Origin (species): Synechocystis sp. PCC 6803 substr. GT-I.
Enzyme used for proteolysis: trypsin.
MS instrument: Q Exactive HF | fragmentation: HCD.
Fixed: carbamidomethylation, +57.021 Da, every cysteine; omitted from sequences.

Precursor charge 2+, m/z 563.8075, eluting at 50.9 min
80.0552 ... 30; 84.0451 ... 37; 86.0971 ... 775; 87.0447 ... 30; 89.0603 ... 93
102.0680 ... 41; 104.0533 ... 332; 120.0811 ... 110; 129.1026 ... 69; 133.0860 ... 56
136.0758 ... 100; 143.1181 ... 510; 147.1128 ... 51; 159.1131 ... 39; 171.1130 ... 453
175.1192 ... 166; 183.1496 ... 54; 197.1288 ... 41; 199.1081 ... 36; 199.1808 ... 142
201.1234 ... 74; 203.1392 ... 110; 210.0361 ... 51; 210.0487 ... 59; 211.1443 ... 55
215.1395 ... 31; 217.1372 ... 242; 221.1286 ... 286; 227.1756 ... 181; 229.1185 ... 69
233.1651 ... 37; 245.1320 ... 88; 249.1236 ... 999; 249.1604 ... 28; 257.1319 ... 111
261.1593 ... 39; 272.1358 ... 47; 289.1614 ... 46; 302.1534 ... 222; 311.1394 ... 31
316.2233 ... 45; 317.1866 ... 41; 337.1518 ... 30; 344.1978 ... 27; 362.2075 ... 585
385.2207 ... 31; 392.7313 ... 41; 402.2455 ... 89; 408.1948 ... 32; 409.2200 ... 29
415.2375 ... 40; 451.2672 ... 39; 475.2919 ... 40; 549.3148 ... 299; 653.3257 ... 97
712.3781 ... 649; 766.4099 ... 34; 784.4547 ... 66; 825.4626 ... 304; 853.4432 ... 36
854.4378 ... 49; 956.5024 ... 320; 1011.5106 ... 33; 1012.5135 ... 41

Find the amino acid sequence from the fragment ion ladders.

The precursor's neutral mass is 1125.600 Da, given m/z 563.8075 and charge 2+.

Starting from water plus a proton (19.018), the y series reads from the C-terminus:
y1 175.1192: +156.1014 = R
y2 289.1614: +114.0422 = N
y3 402.2455: +113.0841 = L/I
y4 549.3148: +147.0693 = F
y5 712.3781: +163.0633 = Y
y6 825.4626: +113.0845 = L/I
y7 956.5024: +131.0398 = M
Step from the last y ion to MH+: 170.11 = tentatively A + V, or G + L/I, order unknown

b fragments, read from the N-terminus, starting with one proton (1.007):
b2 171.1130: +170.1057 = tentatively A + V, or G + L/I, order unknown
b3 302.1534: +131.0404 = M
b4 415.2375: +113.0841 = L/I

Combined: {170.1057}MLYFLNR. These steps give only the mass of each gap. Any L could be I.

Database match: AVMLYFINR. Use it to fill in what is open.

170.1057: AV, 170.106 by calculation
Total: 1125.600 Da calculated, 1125.600 Da from the precursor.

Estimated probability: 99%
Assigned peaks: 86.0971 -> Imm-L/I, 104.0533 -> Imm-M, 120.0811 -> Imm-F, 136.0758 -> Imm-Y, 143.1181 -> a2, 171.1130 -> b2, 175.1192 -> y1, 217.1372 -> internal ML-CO, 233.1651 -> internal FI-CO, 245.1320 -> internal ML, 261.1593 -> internal FI, 272.1358 -> y2-NH3, 289.1614 -> y2, 302.1534 -> b3, 311.1394 -> internal YF, 344.1978 -> internal VML, 385.2207 -> y3-NH3, 402.2455 -> y3, 408.1948 -> internal MLY, 415.2375 -> b4, 549.3148 -> y4, 712.3781 -> y5, 825.4626 -> y6, 956.5024 -> y7